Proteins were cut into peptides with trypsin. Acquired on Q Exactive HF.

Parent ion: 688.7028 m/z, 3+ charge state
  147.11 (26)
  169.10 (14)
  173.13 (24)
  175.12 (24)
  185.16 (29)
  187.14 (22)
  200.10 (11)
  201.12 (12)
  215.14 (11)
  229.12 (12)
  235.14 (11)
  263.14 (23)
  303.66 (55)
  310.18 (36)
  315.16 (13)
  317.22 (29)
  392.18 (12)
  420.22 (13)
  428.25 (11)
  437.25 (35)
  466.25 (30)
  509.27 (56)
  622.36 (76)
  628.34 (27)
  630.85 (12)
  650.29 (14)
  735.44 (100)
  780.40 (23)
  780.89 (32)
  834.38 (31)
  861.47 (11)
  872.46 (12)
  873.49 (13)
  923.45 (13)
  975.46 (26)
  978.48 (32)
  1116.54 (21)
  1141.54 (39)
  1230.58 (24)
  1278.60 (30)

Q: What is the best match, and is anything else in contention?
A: AKDILTTEDENVIIAQYK (99%)

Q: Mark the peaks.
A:
y6+	735.44
y5+	622.36
y4+	509.27
y2+	310.18
y1+	147.11
b11+	1230.58
b10+	1116.54
y3-H2O+	420.22
b3+	315.16
b8+	872.46
b4+	428.25

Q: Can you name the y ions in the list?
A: y1, y2, y4, y5 and y6.

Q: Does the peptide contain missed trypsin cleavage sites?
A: 1: after K2.

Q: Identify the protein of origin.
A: Phosphoribosylaminoimidazole-succinocarboxamide synthase (purC, Q8DWL6), residues 11 to 28.